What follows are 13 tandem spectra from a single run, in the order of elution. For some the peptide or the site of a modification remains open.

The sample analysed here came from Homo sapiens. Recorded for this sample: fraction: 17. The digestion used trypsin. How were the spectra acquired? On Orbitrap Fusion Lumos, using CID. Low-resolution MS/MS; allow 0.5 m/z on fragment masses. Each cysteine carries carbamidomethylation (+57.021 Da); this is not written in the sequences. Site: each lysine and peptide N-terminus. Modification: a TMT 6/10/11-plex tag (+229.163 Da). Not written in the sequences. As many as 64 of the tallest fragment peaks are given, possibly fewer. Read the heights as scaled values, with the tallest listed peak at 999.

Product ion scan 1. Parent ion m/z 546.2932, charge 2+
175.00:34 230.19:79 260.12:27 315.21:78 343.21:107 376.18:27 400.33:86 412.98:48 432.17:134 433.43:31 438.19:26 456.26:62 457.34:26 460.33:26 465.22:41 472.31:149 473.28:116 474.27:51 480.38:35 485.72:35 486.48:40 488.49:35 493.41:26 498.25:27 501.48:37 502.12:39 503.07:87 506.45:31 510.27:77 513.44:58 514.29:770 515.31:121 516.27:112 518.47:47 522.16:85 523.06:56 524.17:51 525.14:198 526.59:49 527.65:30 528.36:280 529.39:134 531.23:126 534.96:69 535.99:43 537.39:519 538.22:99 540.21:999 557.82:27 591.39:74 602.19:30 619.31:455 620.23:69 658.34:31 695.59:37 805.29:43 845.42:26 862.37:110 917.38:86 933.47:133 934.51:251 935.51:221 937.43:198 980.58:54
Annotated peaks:
y1 +R 175.00
y4 +GGS 376.18
y9 805.29
b4 472.31
b5 +F 619.31
b9 917.38
y5-NH3 456.26
a5 591.39
precursor-H2O^2 537.39
y5-NH3 isotope 457.34
Assignment: GGGAFPGGSR
P(correct): 99%
Could also be: none close
Mods: only the fixed ones
Protein match: A-kinase anchor protein 8-like (AKAP8L, Q9ULX6)

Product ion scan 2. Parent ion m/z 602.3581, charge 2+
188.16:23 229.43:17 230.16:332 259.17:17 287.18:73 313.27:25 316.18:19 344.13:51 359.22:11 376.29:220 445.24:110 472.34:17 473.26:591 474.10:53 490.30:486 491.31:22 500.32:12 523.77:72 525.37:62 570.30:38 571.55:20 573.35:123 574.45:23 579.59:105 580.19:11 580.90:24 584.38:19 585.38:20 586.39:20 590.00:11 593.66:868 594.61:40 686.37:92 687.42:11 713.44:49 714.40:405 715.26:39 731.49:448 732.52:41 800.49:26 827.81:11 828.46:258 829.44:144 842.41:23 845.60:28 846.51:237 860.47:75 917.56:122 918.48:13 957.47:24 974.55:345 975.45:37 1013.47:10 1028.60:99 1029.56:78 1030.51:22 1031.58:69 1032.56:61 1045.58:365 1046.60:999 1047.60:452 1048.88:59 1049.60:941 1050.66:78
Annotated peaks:
y1 +K 376.29
y2 +N 490.30
y4 +QI 731.49
y5 +E 860.47
y6 +G 917.56
b1 +G 287.18
b2 +G 344.13
b3 +E 473.26
b5 +QI 714.40
b6 +N 828.46
y2-H2O 472.34
y3-H2O 585.38
y3-NH3 586.39
y4-H2O 713.44
y5-H2O 842.41
a1 259.17
a2 316.18
a3 445.24
a4 573.35
a5 686.37
a6 800.49
precursor-H2O^2 593.66
b3 isotope 474.10
y2 isotope 491.31
b5 isotope 715.26
y4 isotope 732.52
b6 isotope 829.44
y6 isotope 918.48
Assignment: GGEQINK
P(correct): 65%
Could also be: other, 35%

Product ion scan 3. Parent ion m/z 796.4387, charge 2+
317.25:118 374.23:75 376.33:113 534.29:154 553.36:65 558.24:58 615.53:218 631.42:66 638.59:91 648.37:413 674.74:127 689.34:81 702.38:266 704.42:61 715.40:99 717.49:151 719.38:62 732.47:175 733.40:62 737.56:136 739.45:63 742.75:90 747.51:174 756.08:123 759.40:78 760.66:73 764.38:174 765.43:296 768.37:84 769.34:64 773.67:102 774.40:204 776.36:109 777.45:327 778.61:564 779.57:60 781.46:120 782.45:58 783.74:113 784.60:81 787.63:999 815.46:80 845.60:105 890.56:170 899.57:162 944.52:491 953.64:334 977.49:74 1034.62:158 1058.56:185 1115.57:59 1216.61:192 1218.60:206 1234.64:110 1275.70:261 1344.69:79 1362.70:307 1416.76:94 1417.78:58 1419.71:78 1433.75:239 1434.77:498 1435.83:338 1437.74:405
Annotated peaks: -
Assignment: not identified

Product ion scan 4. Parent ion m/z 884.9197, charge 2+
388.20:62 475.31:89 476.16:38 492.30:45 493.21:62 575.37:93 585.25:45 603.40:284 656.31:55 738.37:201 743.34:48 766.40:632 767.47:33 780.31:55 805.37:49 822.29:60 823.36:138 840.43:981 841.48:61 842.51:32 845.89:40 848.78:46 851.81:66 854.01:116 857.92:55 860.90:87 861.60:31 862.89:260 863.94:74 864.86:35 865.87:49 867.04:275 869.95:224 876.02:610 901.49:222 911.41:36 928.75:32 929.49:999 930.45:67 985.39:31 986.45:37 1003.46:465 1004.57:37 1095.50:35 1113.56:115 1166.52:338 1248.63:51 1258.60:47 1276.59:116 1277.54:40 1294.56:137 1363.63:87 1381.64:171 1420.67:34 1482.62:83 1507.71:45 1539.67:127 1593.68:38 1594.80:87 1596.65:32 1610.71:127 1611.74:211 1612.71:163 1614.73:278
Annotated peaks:
y5 493.21
y6 +Y 656.31
y7 +S 743.34
y8 +P 840.43
y9 +Y 1003.46
y10 +Y 1166.52
y11 +Q 1294.56
y12 +S 1381.64
y13 +T 1482.62
b3 +GTS 475.31
b4 +Q 603.40
b5 +Y 766.40
b6 +Y 929.49
b8 +PS 1113.56
b9 +Y 1276.59
b10 +S 1363.63
b11 +G 1420.67
b12 +S 1507.71
b13 +S 1594.80
y8-NH3 823.36
y9-H2O 985.39
y9-NH3 986.45
b4-H2O 585.25
b6-H2O 911.41
b8-H2O 1095.50
b9-H2O 1258.60
a4 575.37
a5 738.37
a6 901.49
a9 1248.63
precursor-H2O^2 876.02
b5 isotope 767.47
y8 isotope 841.48
b6 isotope 930.45
y9 isotope 1004.57
Assignment: GTSQYYPSYSGSSR
P(correct): 99%
Could also be: none close
Mods: only the fixed ones
Protein match: Transcription factor E2-alpha (TCF3, P15923)

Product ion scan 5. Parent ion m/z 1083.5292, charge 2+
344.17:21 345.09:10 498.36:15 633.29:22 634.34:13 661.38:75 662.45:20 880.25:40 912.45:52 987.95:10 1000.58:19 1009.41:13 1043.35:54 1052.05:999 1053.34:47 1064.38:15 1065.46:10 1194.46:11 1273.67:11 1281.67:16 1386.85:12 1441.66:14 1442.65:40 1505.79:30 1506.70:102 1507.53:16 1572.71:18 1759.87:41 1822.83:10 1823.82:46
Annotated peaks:
y13 1505.79
b1 +N 344.17
b3 +PG 498.36
b4 +Y 661.38
b12 1442.65
a4 633.29
b4 isotope 662.45
Assignment: NPGYPQSEGLLGECM[+15.9949]IR
P(correct): 90%
Could also be: none close
Mods: oxidation on M15
Protein match: Endophilin-A2 (SH3GL1, Q99961)

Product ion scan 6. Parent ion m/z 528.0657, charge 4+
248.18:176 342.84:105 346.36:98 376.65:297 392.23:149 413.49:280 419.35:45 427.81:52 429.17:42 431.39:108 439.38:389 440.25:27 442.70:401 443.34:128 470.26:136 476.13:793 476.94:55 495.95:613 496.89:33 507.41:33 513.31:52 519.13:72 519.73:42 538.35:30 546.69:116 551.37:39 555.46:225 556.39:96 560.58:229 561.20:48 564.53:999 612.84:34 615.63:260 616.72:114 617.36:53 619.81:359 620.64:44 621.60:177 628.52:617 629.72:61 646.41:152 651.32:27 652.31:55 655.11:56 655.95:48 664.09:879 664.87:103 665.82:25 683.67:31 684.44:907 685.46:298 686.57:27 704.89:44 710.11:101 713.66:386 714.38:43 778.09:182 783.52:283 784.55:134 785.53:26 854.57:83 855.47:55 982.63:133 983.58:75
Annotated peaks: -
Assignment: none found

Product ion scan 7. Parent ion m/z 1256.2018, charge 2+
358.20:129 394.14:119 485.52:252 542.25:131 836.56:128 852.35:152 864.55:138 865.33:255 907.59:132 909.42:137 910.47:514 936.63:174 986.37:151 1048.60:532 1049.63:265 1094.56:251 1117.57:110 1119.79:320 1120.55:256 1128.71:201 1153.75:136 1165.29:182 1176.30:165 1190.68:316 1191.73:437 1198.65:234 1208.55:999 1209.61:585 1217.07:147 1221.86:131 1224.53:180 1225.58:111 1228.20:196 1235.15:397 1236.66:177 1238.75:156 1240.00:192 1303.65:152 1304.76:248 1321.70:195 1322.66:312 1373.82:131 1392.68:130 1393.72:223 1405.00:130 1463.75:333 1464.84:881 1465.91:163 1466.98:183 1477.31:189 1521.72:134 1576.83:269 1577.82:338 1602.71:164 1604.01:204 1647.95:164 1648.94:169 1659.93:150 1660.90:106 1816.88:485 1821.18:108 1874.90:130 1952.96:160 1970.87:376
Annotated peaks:
y10 852.35
y11 +G 909.42
y14 +GGA 1094.56
y16 +GG 1208.55
y17 +L 1321.70
y18 +A 1392.68
y19 +A 1463.75
y20 +I 1576.83
y21 +A 1647.95
b8 864.55
b10 +AI 1048.60
b11 +A 1119.79
b12 +A 1190.68
b19 1659.93
a2 358.20
a8 836.56
a9 907.59
b4 or y7-NH3 542.25
b13 or y17-H2O 1303.65
y25-NH3 or b22 1952.96
b10 isotope 1049.63
y16 isotope 1209.61
y21 isotope 1648.94
b19 isotope 1660.90
Assignment: GVVGPGPAAIAALGGGGAGPPVVGGGGGR
P(correct): 90%
Could also be: none close
Mods: only the fixed ones
Protein match: Oxysterol-binding protein 1 (OSBP, P22059)

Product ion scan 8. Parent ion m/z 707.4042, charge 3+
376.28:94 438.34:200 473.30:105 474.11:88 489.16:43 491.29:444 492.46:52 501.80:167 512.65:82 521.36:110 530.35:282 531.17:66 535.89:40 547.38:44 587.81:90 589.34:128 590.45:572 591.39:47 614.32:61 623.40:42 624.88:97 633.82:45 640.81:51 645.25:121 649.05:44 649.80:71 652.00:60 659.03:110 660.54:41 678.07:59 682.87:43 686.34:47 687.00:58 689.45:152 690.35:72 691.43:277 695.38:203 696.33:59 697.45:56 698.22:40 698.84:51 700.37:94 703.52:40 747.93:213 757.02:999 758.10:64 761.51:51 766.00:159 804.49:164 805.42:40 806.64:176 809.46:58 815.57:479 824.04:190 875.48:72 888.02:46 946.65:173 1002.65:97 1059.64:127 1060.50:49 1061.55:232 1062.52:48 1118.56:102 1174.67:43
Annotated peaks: -
Assignment: no confident match

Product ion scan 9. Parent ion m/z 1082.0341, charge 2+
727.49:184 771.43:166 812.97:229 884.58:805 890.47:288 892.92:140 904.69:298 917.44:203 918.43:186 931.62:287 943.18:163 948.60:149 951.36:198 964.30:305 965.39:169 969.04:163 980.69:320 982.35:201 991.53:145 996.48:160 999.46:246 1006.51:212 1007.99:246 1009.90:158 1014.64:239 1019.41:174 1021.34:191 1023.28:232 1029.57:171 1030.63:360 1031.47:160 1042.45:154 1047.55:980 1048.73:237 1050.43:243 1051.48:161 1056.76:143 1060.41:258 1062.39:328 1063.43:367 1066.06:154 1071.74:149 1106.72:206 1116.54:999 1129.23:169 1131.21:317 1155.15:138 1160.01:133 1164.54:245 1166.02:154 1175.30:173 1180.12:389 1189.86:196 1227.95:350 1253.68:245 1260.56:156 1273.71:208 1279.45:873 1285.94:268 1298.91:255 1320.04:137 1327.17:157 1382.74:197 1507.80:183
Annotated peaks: -
Assignment: not identified

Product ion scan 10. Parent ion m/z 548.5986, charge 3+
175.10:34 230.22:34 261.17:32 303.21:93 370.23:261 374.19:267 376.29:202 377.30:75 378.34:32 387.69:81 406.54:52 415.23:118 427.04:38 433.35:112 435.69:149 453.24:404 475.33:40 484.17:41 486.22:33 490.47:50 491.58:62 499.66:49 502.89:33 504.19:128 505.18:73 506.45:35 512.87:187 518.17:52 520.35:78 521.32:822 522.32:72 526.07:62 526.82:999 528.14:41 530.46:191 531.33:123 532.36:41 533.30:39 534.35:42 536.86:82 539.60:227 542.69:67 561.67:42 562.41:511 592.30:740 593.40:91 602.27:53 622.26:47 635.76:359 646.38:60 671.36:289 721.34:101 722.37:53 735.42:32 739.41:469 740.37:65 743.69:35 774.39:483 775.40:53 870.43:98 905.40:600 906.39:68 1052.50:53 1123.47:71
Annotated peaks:
y1 +R 175.10
y2 +Q 303.21
y3 +A 374.19
y4 +F 521.32
y4^2 261.17
y5 +A 592.30
y6 +F 739.41
y6^2 370.23
y7 +M 870.43
y7^2 435.69
b3 +DWD 646.38
b4 +Q 774.39
b4^2 387.69
b5 +M 905.40
b5^2 453.24
b6 +F 1052.50
b6^2 526.82
b7 +A 1123.47
b7^2 562.41
b8^2 +F 635.76
b9^2 +A 671.36
b10^2 +Q 735.42
y4-NH3 504.19
y4 isotope 522.32
y5 isotope 593.40
y6 isotope 740.37
b4 isotope 775.40
b5 isotope 906.39
Assignment: DWDQMFAFAQR
P(correct): 99%
Could also be: none close
Mods: only the fixed ones
Protein match: 25-hydroxyvitamin D-1 alpha hydroxylase, mitochondrial (CYP27B1, O15528)

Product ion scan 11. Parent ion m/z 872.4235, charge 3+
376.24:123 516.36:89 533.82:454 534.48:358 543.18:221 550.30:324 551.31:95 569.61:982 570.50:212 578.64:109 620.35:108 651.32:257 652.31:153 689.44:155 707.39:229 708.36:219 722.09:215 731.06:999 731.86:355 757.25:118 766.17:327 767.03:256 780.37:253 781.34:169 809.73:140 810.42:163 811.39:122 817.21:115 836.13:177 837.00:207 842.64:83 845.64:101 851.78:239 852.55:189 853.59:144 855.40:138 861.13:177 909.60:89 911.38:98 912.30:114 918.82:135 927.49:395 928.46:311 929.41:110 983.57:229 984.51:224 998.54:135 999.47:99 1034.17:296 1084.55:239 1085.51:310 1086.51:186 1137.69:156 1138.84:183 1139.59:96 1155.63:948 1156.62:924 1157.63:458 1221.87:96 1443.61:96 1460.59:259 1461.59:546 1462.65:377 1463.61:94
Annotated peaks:
y4 550.30
y5 +T 651.32
y6 +E 780.37
y7 +F 927.49
y9 +SA 1085.51
y12 +PDY 1460.59
y12^2 731.06
y14^2 +TA 817.21
b3 +NYL 620.35
b4 +S 707.39
b6 +YL 983.57
b7 +T 1084.55
b8 +A 1155.63
b12^2 809.73
y12-NH3 1443.61
b4-H2O 689.44
b8-H2O 1137.69
b13-H2O^2 836.13
b14-H2O^2 909.60
b11^2 or y13^2 766.17
y8 or y17^2 998.54
y4 isotope 551.31
y9 isotope 1086.51
Assignment: NYLSYLTAPDYSAFETDIM[+15.9949]R
P(correct): 99%
Could also be: none close
Mods: oxidation on M19
Protein match: Pre-mRNA-splicing factor SPF27 (BCAS2, O75934)

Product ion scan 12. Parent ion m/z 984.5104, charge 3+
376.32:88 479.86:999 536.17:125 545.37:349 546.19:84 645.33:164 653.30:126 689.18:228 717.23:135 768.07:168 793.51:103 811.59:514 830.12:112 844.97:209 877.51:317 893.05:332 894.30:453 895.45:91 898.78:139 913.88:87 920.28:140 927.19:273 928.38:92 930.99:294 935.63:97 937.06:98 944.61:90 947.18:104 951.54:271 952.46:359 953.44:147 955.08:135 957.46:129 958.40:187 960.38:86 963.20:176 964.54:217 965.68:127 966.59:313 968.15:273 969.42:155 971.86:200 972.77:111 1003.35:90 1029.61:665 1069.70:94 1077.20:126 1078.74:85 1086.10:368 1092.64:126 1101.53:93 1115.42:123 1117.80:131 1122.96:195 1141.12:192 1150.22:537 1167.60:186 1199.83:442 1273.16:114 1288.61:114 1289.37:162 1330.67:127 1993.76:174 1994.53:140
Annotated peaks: -
Assignment: not identified

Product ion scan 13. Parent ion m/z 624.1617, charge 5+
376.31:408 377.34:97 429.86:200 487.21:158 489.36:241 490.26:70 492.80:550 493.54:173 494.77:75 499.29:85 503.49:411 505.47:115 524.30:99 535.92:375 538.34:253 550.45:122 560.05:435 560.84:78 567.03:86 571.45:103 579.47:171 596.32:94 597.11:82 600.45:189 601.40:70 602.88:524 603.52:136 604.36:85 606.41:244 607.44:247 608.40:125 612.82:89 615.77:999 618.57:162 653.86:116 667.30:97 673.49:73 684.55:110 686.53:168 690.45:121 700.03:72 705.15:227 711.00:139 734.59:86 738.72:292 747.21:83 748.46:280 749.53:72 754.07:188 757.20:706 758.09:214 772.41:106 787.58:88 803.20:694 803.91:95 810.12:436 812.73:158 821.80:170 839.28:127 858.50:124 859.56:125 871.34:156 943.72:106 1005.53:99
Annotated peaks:
y1 +K 376.31
y2 +L 489.36
y4 +SN 690.45
y5 +L 803.20
y12^2 757.20
b6 858.50
b7 +F 1005.53
b13^2 943.72
y1 isotope 377.34
y2 isotope 490.26
Assignment: ISELDAFLKEPALNEANLSNLK
P(correct): 99%
Could also be: none close
Mods: only the fixed ones
Protein match: Proteasome activator complex subunit 1 (PSME1, Q06323)